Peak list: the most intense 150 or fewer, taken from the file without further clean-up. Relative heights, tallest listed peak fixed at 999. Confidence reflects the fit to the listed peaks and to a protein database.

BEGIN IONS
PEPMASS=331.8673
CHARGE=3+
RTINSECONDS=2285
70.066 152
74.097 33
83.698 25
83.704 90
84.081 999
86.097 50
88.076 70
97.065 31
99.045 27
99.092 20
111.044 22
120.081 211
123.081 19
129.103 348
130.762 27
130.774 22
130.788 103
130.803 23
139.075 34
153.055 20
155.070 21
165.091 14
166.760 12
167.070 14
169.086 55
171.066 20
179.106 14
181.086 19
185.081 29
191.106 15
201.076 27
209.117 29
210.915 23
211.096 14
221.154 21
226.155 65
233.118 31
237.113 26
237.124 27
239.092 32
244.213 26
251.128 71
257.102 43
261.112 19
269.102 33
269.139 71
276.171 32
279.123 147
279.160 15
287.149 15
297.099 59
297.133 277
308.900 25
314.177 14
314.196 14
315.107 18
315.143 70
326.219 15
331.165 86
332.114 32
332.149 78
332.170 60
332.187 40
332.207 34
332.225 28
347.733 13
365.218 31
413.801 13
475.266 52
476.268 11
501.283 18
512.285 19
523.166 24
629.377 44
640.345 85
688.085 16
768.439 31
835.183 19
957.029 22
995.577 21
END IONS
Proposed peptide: KPKGAFKAF
Confidence in the match: 0.98
Mods: none
Chemical formula: C49H76N12O10
Theoretical neutral mass: 992.5807 Da
Precursor error: -0.7 ppm
Explained intensity: 36%
Backbone bonds with an ion: 5 of 8
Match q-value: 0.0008
Protein: NSFL1 cofactor p47 (NSFL1C, Q9UNZ2)
Species: Homo sapiens
Residues whose order the peaks leave open: K1-P2, G4-A5, A8-F9
What each peak is:
70.07,imm P
84.08,imm K-NH3
120.08,imm F
226.16,b_2
237.12,y_2
365.22,y_3
512.29,y_4
629.38,b_6
640.35,y_6
768.44,y_7

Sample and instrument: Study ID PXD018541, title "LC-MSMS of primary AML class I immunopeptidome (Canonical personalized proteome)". The sample was prepared from Homo sapiens. Sample details: material: leukemic blasts; clinical group: acute myeloid leukemia; extract: MHC class I peptides. No protease was added before measurement. Acquired on Q Exactive HF.